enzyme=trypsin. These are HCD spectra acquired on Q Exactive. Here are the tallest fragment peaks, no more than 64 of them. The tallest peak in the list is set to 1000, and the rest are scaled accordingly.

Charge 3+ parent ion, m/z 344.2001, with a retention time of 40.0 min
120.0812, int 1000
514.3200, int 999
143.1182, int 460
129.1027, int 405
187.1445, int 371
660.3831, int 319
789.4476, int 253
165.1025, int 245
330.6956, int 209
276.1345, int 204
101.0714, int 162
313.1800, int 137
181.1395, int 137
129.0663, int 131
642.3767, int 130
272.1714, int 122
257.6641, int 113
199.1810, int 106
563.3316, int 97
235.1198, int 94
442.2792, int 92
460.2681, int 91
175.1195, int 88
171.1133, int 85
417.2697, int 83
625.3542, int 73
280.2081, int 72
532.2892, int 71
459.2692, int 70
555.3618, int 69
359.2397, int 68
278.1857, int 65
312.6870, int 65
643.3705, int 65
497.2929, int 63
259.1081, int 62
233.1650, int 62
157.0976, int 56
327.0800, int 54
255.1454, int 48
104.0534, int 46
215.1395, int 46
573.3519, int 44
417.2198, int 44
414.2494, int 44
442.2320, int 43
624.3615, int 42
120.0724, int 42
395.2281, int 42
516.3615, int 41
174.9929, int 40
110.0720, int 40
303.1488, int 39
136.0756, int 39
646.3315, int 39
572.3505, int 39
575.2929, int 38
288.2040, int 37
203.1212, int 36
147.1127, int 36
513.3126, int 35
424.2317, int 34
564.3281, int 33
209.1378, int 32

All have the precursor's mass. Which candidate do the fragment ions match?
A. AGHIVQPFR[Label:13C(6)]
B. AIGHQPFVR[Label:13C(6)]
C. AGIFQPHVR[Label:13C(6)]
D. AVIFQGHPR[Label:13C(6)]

C
Tally of matched b and y ions: 2 for A, 4 for B, 10 for C and 2 for D.

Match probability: 99%
Interpreted peaks:
101.07	a2
110.07	immonium H
120.08	immonium F
129.07	b2
143.12	int GI-CO
171.11	int GI
181.14	y1
209.14	y3^2
235.12	int PH
257.66	y4^2
276.13	int FQ
280.21	y2
313.18	y5-NH3^2
395.23	y6^2
417.22	b8-NH3^2
417.27	y3
497.29	y4-NH3
514.32	y4
625.35	y5-NH3
642.38	y5
789.45	y6